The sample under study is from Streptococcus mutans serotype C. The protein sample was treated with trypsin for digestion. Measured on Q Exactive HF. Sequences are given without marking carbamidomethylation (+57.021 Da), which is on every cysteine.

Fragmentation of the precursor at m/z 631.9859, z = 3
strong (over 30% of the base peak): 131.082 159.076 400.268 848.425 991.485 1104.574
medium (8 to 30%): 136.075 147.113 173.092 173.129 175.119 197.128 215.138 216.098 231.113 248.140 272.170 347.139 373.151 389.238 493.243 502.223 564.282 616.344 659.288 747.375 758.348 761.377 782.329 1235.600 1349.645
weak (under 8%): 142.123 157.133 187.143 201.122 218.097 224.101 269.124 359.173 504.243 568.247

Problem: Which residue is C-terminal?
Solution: Arginine, written R.

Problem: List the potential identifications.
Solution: SAITATNMLE(me)TMTDKPR
ID confidence: 90%
Close rivals: none

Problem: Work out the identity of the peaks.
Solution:
* 131.082 = a2
* 159.076 = b2
* 173.092 = int(TA)
* 175.119 = y1
* 187.143 = int(IT-CO)
* 197.128 = int(IT-H2O)
* 215.138 = int(IT)
* 216.098 = int(TN)
* 272.170 = y2
* 347.139 = int(TNM)
* 359.173 = int(NML)
* 400.268 = y3
* 616.344 = y5
* 747.375 = y6
* 761.377 = y13²⁺
* 848.425 = y7
* 991.485 = y8
* 1104.574 = y9
* 1235.600 = y10
* 1349.645 = y11

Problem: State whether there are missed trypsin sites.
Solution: None.

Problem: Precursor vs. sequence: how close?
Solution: The error is +1.2 ppm, given a calculated m/z of 631.9851.

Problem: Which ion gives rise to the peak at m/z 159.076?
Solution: m/z 159.076 is labelled b2, which refers to the first 2 residues (SA), charge 1+.

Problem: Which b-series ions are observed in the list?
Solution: b2.